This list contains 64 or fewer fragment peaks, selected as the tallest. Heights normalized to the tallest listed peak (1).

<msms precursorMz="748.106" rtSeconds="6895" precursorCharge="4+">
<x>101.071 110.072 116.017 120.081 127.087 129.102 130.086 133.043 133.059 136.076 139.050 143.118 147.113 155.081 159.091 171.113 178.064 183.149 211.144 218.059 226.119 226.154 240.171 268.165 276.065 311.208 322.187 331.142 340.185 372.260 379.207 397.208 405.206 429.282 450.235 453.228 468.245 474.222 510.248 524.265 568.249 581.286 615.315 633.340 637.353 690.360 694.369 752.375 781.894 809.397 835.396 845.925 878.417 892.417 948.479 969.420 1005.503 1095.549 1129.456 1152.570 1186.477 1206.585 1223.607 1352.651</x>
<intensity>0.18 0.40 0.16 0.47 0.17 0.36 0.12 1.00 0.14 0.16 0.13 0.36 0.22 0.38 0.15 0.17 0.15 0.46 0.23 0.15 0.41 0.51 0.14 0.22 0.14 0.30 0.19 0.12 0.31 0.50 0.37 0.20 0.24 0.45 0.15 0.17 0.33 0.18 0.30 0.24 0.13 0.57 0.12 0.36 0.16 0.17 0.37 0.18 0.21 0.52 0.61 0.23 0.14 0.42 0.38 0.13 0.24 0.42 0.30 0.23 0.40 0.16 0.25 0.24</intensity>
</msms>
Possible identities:
- (cam)-AIHMALDC(cam)C(cam)GIAGPLEQFISDTC(cam)PKK (toss-up)
- AIH(cam)MALDC(cam)C(cam)GIAGPLEQFISDTC(cam)PKK (long shot)
Neutral mass: 2988.395 Da
Matched peaks for the leading candidate:
  133.043 imm C(cam)
  835.396 y7
  581.286 b5
  809.397 b7
  226.154 internal PK
  372.260 y3
  120.081 imm F
  183.149 internal PL-CO
  1095.549 y9
  226.119 internal AGP
  110.072 imm H
  1186.477 b10
  948.479 y8
  155.081 internal GP
  694.369 b6
  379.207 b3
  143.118 internal GI-CO
  633.340 y5
  129.102 y1-H2O
  468.245 internal PLEQ
  340.185 internal PLE
  1129.456 b9
  510.248 b4
  1223.607 y10
  405.206 b7^2
  1352.651 y11
  211.144 internal PL
  845.925 y15^2
  147.113 y1
  268.165 internal GPL
  781.894 y13^2
  397.208 internal GPLE
  101.071 a1
  453.228 internal IHMA
  127.087 internal GP-CO
  171.113 internal GI
  1206.585 y10-NH3
  218.059 internal C(cam)G
  276.065 internal DC(cam)
  969.420 b8
  130.086 y1-NH3
  331.142 internal C(cam)GI
  615.315 internal PLEQF

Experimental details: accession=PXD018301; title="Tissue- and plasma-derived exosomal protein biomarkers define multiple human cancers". Species in the dataset: Homo sapiens and Mus musculus. The peptides come from proteins digested with trypsin. Ions fragmented via HCD.